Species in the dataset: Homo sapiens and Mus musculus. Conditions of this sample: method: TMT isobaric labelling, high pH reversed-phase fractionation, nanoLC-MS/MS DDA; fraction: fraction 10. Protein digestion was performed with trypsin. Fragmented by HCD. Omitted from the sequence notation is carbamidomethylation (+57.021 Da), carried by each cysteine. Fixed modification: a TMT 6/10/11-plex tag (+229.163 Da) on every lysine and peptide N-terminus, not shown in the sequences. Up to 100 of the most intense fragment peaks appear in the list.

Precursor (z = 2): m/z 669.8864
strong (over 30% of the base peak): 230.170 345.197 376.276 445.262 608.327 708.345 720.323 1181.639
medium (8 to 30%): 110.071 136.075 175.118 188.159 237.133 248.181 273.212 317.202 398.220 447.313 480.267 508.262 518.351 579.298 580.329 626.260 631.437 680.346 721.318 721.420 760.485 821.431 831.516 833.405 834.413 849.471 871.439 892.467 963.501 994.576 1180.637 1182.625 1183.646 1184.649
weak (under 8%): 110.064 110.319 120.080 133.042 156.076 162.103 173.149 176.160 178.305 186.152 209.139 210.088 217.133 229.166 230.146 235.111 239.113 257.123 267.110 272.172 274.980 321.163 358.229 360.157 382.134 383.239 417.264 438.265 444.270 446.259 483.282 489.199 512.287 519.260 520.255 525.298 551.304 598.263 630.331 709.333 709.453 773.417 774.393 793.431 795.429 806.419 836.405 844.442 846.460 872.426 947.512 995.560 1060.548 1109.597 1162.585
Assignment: DYAEIAAK [0.99]
Modified residues: only the fixed ones; Molecular formula: C55[13C]8H101N11[15N]2O18; Calculated monoisotopic mass: 1337.7597 Da; Precursor mass error: -1.1 ppm; Share of listed intensity explained: 43%; Bonds covered: 7 of 7; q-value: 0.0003; Residues the ladder does not order: none
Matched peaks:
| m/z | ion |
|---|---|
| 230.170 | intact tag |
| 708.345 | b4 |
| 376.276 | y1 |
| 345.197 | b1 |
| 518.351 | y3 |
| 821.431 | b5 |
| 447.313 | y2 |
| 892.467 | b6 |
| 579.298 | b3 |
| 508.262 | b2 |
| 136.075 | imm. Y |
| 631.437 | y4 |
| 480.267 | a2 |
| 831.516 | y6 |
| 963.501 | b7 |
| 680.346 | a4 |
| 994.576 | y7 |
| 317.202 | a1 |
| 760.485 | y5 |
| 793.431 | a5 |
| 551.304 | a3 |